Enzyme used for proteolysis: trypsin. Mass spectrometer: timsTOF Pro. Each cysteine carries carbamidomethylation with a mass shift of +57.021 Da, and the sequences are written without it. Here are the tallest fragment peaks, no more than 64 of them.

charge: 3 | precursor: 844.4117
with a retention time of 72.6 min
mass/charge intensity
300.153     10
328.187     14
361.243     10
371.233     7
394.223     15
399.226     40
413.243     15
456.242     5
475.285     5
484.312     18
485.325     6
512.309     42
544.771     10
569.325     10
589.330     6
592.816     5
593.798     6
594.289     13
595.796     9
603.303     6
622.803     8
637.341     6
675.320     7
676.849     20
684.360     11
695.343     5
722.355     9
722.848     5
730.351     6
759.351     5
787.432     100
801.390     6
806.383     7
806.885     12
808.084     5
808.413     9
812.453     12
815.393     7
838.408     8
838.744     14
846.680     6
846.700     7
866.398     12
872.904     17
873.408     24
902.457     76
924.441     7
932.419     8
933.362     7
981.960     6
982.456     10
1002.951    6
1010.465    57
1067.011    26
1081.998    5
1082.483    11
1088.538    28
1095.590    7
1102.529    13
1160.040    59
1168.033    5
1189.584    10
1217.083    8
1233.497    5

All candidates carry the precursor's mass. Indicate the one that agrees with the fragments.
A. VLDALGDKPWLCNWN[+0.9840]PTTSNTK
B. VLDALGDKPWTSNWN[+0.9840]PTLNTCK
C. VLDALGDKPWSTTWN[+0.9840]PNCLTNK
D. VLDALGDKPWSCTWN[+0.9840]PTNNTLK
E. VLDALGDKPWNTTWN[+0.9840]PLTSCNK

Answer: D
Matched fragment ions of the b and y series: 13 for A, 13 for B, 15 for C, 26 for D and 14 for E.

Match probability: 99%
Peak assignments: int LDA 300.153, b3 328.187, y3 361.243, y7(2+) 394.223, b4 399.226, int LDAL 413.243, y4 475.285, a5 484.312, b5 512.309, y9(2+) 544.771, b6 569.325, y5 589.330, y11(2+) 675.320, b7 684.360, b13(2+) 722.355, y7 787.432, b14-H2O(2+) 806.383, b14-NH3(2+) 806.885, b8 812.453, b14(2+) 815.393, prec-H2O(3+) 838.408, prec-NH3(3+) 838.744, b15(2+) 872.904, b15(2+) iso1 873.408, y8 902.457, y15(2+) 924.441, y16(2+) 981.960, y16(2+) iso1 982.456, y17(2+) 1010.465, y18(2+) 1067.011, y9 1088.538, b10 1095.590, y19(2+) 1102.529, y20(2+) 1160.040, y10 1189.584